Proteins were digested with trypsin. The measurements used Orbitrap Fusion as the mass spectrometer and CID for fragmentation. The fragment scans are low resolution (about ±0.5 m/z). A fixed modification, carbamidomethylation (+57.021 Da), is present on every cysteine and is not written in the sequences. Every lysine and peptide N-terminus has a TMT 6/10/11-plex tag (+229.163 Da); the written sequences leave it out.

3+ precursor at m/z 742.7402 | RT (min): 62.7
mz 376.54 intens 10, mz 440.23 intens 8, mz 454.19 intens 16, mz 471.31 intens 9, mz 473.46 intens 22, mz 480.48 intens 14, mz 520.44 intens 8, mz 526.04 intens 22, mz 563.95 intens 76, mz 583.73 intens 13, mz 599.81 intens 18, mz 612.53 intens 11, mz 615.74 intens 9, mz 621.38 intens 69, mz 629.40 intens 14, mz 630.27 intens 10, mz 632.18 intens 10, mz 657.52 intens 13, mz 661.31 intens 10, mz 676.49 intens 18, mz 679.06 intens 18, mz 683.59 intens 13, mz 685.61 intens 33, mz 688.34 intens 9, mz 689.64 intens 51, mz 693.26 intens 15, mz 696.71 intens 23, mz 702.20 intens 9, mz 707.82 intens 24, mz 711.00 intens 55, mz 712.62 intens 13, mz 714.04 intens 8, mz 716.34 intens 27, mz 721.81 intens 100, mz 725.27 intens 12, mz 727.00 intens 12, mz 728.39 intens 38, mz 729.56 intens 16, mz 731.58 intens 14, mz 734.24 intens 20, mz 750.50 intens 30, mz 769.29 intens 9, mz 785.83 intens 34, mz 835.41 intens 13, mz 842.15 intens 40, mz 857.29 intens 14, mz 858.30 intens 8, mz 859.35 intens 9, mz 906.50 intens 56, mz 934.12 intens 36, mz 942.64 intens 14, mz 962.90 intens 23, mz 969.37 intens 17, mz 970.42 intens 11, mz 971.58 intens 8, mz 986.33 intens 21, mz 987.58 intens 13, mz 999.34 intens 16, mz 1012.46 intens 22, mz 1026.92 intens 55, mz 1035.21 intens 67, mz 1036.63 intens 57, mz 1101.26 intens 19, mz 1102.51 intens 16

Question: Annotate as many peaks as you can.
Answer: b15++ 1026.92, b12++ 842.15, y6+ 728.39, b11++ 785.83, y11++ 685.61, b6+ 986.33, b7+ 1101.26, y8+ or b6-NH3+ 969.37, y6+ iso1 729.56, b2-NH3+ 454.19, b9++ 693.26, b8++ 629.40, b5+ 857.29, y15++ 942.64, b2+ 471.31, b5+ iso1 858.30

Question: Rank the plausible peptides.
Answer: {"LQQEEEDRQLALQLQR": 0.99}

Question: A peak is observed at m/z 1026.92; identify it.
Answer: At m/z 1026.92: b15++, corresponding to the first 15 residues (LQQEEEDRQLALQLQ), charge 2+.

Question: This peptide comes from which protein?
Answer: E3 ubiquitin-protein ligase RNF169 (RNF169, Q8NCN4), residues 663 to 678.

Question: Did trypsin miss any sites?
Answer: After R8; 1 in total.

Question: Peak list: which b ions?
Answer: b2, b5, b6, b7, b8, b9, b11, b12 and b15.